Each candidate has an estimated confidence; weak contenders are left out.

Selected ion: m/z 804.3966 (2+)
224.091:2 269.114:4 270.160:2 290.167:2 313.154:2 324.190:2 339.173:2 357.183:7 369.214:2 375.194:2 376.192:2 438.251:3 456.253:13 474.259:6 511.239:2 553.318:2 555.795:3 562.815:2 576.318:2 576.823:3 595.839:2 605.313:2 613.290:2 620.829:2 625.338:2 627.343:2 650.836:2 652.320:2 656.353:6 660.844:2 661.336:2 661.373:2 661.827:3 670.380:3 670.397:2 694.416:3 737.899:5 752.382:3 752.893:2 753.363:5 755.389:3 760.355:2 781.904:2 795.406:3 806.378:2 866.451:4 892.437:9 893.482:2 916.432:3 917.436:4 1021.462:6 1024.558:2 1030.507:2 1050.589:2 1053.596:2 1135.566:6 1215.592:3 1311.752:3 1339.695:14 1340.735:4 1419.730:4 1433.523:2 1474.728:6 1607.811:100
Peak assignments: 1607.81 precursor, 1339.70 b13, 456.25 b5-H2O, 892.44 y8, 357.18 b4-H2O, 474.26 b5, 1021.46 y9, 1419.73 y13, 269.11 y2, 795.41 precursor-H2O(2+), 1215.59 y11-H2O, 752.38 y14-NH3(2+), 661.83 b13-NH3(2+), 652.32 y12-NH3(2+), 375.19 b4, 511.24 y9(2+), 661.34 b13-H2O(2+)
Candidates:
* STVSVIEHKDSGVYS [moderate, 65%]
Neutral mass: 1606.779 Da

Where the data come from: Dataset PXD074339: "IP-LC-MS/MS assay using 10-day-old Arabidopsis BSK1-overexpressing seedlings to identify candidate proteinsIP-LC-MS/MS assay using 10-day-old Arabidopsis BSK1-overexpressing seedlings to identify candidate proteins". Source organism: Arabidopsis thaliana. Sample conditions: material: seedlings; time: 10 days; extract: anti-GFP immunoprecipitation. Protein cleavage by trypsin. MS2 spectra: CID, acquired on timsTOF Pro.